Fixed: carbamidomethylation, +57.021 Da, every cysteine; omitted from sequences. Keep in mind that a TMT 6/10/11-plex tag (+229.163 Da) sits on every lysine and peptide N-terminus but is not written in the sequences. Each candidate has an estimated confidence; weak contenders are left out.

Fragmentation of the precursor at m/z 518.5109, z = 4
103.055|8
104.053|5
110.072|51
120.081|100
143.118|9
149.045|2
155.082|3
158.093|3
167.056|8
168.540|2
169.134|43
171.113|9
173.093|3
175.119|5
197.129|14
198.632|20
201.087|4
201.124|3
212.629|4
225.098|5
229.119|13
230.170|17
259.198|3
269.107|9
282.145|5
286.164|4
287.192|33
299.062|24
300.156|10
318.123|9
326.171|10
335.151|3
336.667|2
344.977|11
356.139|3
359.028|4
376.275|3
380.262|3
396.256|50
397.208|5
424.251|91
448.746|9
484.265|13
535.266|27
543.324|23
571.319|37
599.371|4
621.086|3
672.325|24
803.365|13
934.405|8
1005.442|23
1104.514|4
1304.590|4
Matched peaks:
104.05 imm. M
110.07 imm. H
120.08 imm. F
143.12 int AV-CO
158.09 y1-NH3
169.13 int PV-CO
171.11 int AV
173.09 int EA-CO
175.12 y1
197.13 int PV
201.09 int EA
201.12 int SI
212.63 b2^2+
225.10 int HS
229.12 int VE
230.17 cleaved tag
259.20 a1
269.11 int MH
282.15 int VEA-H2O
286.16 b3^2+
287.19 b1
300.16 int VEA
318.12 y2-NH3
326.17 int PVE
335.15 y2
336.67 y5^2+
356.14 int MHS
396.26 a2
397.21 int PVEA
424.25 b2
448.75 b6^2+
484.27 b7^2+
535.27 y4
543.32 a3
571.32 b3
672.33 y5
803.37 y6
934.41 y7
1005.44 y8
1104.51 y9
1304.59 y11
Possible identities:
#1 GHFPVEAVAMMHSICR (prob. 99%)
PTMs: only the fixed ones
Calculated monoisotopic mass: 2070.0164 Da
Precursor mass error: -0.9 ppm
Bond coverage: 13 of 15
From protein: Pyruvate kinase (pklr, Q7SXK3)
Residues: 375-390
Taxon: Danio rerio
Precursor neutral mass: 2070.014 Da
Residues whose order the peaks leave open: P4-V5, S13-I14

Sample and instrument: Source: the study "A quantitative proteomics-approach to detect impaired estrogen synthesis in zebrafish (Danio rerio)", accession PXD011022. Source species: Danio rerio. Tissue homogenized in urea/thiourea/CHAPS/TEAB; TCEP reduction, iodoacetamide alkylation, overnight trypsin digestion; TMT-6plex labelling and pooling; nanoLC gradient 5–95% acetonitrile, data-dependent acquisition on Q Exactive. Protease used: trypsin. The data come from Q Exactive.